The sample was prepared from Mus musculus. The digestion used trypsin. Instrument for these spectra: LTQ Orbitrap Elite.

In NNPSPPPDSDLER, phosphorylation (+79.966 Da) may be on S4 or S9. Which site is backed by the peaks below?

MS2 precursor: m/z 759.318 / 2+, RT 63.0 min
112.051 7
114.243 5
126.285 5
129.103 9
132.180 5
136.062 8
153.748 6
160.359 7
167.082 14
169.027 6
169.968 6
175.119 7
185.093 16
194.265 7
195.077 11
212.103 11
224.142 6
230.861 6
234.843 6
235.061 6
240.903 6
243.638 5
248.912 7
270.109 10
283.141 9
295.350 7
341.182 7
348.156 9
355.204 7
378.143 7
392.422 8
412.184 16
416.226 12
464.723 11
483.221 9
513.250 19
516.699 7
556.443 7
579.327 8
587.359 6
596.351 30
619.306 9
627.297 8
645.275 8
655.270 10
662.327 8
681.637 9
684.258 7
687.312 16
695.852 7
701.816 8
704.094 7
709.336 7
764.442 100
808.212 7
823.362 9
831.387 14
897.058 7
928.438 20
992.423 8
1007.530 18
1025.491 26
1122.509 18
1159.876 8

The site turns out to be S4: NNPS(+79.97)PPPDSDLER. For y9(2+) at 513.250, y8 at 928.438 and y9 at 1025.491, S4 gives a match and placement on S9 gives none.

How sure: 0.99
Fragment ions: 1025.491 [y9], 928.438 [y8], 513.250 [y9(2+)], 831.387 [y7], 464.723 [y8(2+)], 619.306 [y5], 645.275 [y11(2+)], 175.119 [y1]